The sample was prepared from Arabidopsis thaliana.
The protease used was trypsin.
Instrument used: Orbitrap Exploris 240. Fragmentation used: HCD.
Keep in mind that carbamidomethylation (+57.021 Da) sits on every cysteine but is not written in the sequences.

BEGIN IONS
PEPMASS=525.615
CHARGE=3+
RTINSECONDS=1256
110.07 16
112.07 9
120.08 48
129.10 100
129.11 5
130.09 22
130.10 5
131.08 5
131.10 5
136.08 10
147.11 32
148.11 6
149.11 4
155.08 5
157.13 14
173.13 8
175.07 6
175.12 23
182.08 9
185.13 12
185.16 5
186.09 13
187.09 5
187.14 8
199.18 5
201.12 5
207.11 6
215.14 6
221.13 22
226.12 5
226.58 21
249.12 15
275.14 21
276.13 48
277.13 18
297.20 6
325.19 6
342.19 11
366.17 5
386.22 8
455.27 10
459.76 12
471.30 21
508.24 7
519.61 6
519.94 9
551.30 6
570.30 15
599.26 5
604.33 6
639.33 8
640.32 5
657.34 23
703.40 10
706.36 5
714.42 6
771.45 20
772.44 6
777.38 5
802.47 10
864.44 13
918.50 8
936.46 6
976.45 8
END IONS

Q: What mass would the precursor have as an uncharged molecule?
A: It comes to 1573.823 Da, via (m/z − 1.00728) × 3.

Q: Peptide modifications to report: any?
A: Yes, list deamidation on N5.

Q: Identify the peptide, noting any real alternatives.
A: {"RGQIN[Deamidated]SFGDKPGGLK": "very strong"}

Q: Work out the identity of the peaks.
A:
120.08 → imm F
129.10 → y1-H2O
129.11 → a1
130.09 → y1-NH3
147.11 → y1
325.19 → int. PGGL
342.19 → b3
386.22 → y8++
455.27 → b4
459.76 → y9++
471.30 → y5
519.61 → p-H2O+++
519.94 → p-NH3+++
570.30 → b5
639.33 → b6-H2O
657.34 → b6
706.36 → b14-NH3++
714.42 → y7
771.45 → y8
918.50 → y9
976.45 → b9